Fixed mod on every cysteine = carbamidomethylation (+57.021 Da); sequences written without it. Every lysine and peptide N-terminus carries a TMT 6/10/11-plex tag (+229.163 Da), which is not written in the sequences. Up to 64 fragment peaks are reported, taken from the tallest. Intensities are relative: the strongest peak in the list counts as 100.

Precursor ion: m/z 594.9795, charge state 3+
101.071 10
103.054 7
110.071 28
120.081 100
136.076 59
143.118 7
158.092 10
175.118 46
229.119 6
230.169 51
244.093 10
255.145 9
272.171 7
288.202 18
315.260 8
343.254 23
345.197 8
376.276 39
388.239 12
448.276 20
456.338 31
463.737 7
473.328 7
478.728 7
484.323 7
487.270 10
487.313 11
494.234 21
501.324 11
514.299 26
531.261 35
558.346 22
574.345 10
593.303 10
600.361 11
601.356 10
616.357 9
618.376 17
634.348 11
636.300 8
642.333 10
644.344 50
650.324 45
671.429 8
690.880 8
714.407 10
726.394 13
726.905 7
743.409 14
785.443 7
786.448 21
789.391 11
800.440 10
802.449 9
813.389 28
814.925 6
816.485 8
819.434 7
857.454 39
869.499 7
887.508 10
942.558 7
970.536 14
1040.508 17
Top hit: DGELVGGLYGVGFDR
Posterior probability: 0.99
Next best: none in contention
Chemical formula: C77[13C]4H124N19[15N]O25
Share of listed intensity explained: 50%
Bonds covered: 11 of 14
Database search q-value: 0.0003
Peak labels: [(175.118, "y1 +R"), (494.234, "y4 +GFD"), (593.303, "y5 +V"), (650.324, "y6 +G"), (813.389, "y7 +Y"), (463.737, "y8^2 +L"), (1040.508, "y10 +GG"), (345.197, "b1 +D"), (531.261, "b3 +GE"), (644.344, "b4 +L"), (743.409, "b5 +V"), (800.440, "b6 +G"), (857.454, "b7 +G"), (970.536, "b8 +L"), (158.092, "y1-17"), (120.081, "F immonium"), (136.076, "Y immonium"), (230.169, "whole tag")]

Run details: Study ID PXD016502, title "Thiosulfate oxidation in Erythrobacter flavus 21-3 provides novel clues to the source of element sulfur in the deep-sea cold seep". Sample species: Qipengyuania flava. Cells lysed in 8 M urea with sonication, reduced, alkylated and digested with trypsin; TMT labelled; high-pH reversed-phase fractionation into 18 fractions; nanoLC-MS/MS on a Q Exactive Plus with an EASY-nLC 1000. Conditions of this sample: strain: 21-3; genome: CP032228; material: cells; genotype: wild type; medium: 2216E marine broth in artificial seawater. The digest was prepared with trypsin. Acquisition details: instrument Q Exactive Plus, fragmentation HCD.